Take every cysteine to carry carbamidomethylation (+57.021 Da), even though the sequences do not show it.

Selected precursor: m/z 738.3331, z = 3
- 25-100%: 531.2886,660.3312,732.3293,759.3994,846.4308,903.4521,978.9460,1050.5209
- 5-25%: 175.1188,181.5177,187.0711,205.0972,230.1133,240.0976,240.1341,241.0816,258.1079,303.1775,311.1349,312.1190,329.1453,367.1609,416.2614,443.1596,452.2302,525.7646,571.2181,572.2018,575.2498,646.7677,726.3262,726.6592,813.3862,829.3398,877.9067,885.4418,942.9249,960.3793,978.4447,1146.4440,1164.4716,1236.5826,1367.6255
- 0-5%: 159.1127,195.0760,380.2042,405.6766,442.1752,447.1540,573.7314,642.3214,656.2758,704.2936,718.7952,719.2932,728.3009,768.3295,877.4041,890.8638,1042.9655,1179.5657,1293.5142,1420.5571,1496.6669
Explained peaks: y1 (175.1188); y2 (303.1775); y3 (416.2614); y4 (531.2886); y5 (660.3312); y6 (759.3994); y6++ (380.2042); y7 (846.4308); y8 (903.4521); y8++ (452.2302); y9 (1050.5209); y9++ (525.7646); y10 (1179.5657); y11 (1236.5826); y12 (1367.6255); y13 (1496.6669); y15++ (877.4041); y16++ (942.9249); y17++ (978.4447); y18++ (1042.9655); b2 (258.1079); b3 (329.1453); y5-H2O (642.3214); y8-H2O (885.4418); b2-H2O (240.0976); b2-NH3 (241.0816); b3-H2O (311.1349); b3-NH3 (312.1190); b4-H2O (442.1752); b4-NH3 (443.1596); b5-H2O (571.2181); b5-NH3 (572.2018); b7-NH3 (829.3398); b8-NH3 (960.3793); b10-NH3 (1146.4440); b10-NH3++ (573.7314); b11-NH3 (1293.5142); b11-H2O++ (646.7677); b13-H2O++ (718.7952); b13-NH3++ (719.2932); b14-H2O++ (768.3295); a2 (230.1133); prec-H2O+++ (732.3293); GE internal (187.0711); FG internal (205.0972); EMGE internal (447.1540); y15++ M+1 (877.9067); y17++ M+1 (978.9460)
Possible peptides:
1) QEAMEKEMGEFGSVEDIQR (99%)
Monoisotopic mass: 2211.9776 Da
Error: -0.1 ppm
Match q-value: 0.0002
Organism: Chlamydomonas reinhardtii
Measured neutral mass: 2211.977 Da

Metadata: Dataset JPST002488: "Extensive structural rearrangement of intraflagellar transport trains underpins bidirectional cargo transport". Sample from Chlamydomonas reinhardtii. Conditions of this sample: strain: CC-4422 (dhc1b-3, mt+); genotype: dhc1b-3 temperature-sensitive dynein-2 heavy chain mutant; material: cilia; treatment: 34 °C for 10 hours, in situ DSSO cross-linking; medium: Tris-acetate-phosphate (TAP); extract: DSSO cross-linked peptides, size exclusion chromatography fraction; fraction: SEC C4. Protease for the digest: trypsin. Instrument = Orbitrap Eclipse.